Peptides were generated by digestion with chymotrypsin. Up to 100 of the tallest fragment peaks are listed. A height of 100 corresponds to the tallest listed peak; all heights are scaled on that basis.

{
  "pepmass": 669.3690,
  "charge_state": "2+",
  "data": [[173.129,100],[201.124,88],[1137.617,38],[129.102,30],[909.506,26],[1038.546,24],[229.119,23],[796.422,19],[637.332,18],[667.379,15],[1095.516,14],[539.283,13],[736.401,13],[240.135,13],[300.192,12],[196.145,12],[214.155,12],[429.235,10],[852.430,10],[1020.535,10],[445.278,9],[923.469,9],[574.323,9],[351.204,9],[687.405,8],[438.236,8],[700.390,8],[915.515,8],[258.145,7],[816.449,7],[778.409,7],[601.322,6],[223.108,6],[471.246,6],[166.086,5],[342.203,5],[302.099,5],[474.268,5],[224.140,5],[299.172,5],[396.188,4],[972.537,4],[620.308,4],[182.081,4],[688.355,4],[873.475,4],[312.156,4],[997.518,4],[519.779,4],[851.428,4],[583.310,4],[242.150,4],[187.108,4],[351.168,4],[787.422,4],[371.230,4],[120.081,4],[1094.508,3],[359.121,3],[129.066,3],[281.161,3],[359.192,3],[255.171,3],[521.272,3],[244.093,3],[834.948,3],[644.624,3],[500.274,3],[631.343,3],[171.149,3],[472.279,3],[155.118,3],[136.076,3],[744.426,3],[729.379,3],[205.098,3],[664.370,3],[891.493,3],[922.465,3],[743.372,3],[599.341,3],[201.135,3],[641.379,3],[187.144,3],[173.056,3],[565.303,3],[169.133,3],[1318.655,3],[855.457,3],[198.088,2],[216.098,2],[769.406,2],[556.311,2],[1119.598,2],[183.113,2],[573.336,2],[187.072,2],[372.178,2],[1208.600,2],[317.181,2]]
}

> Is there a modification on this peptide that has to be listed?
No.

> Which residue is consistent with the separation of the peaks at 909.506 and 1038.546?
A gap of 129.040 fits glutamate (E), residue mass 129.043.

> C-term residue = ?
F = phenylalanine.

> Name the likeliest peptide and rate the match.
TVVEIEKTSKGF
Confidence in the match: 0.99

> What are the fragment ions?
imm(F)	120.08
y1	166.09
a2	173.13
b2-H2O	183.11
b2	201.12
y2-H2O	205.10
y2	223.11
int VE	229.12
int EK-H2O	240.14
int EK	258.15
int KTS-H2O	299.17
b3	300.19
int KTS	317.18
int VEI	342.20
y3	351.20
int EKT	359.19
int IEK	371.23
int EIE	372.18
b4	429.24
y4	438.24
int KTSK	445.28
int VEIE	471.25
int IEKT	472.28
int EIEK	500.27
y9^2	519.78
y5-H2O	521.27
y5	539.28
y6	667.38
y7-H2O	778.41
y7	796.42
y8-H2O	891.49
y8	909.51
y9-H2O	1020.54
y9	1038.55
y10-H2O	1119.60
y10	1137.62